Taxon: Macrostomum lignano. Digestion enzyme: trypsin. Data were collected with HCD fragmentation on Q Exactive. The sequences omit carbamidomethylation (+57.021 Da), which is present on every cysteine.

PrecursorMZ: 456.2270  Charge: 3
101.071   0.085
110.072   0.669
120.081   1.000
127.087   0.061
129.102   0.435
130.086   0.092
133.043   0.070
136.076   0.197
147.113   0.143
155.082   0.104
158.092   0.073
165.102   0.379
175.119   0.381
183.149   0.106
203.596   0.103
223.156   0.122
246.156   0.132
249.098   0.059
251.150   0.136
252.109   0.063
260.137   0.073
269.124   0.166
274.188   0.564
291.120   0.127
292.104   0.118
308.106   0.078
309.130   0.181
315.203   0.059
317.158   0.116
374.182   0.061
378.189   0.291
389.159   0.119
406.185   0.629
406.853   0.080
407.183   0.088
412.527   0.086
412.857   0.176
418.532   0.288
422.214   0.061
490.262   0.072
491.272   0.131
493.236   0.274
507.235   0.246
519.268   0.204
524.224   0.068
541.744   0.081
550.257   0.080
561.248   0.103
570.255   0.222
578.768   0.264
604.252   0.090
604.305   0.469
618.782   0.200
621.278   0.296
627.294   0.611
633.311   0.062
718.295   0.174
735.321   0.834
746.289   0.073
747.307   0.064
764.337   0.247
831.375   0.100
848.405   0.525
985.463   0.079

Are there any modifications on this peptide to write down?
No, nothing to report.

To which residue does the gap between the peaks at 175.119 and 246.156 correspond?
The residue matching the gap of 71.037 is alanine (A), residue mass 71.037.

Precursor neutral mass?
That works out to 1365.659 Da: (m/z − 1.00728) × 3.

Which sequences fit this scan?
LPGNHLNNTCAR
Probability: 99%

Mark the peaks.
110.072  imm. H
127.087  int(PG-CO)
133.043  imm. C(cam)
155.082  int(PG)
158.092  y1-NH3
175.119  y1
183.149  a2
203.596  y3²⁺
223.156  int(HL-CO)
246.156  y2
251.150  int(HL)
252.109  int(NH)
260.137  b5²⁺
269.124  int(PGN)
309.130  int(GNH)
389.159  y3-NH3
406.185  y3
418.532  y11³⁺
422.214  b8-NH3²⁺
491.272  a5
493.236  y8²⁺
507.235  y4
519.268  b5
541.744  y9-NH3²⁺
550.257  y9²⁺
570.255  y10-NH3²⁺
578.768  y10²⁺
604.252  y5-NH3
618.782  y11-NH3²⁺
621.278  y5
627.294  y11²⁺
633.311  int(PGNHLN)
718.295  y6-NH3
735.321  y6
831.375  y7-NH3
848.405  y7
985.463  y8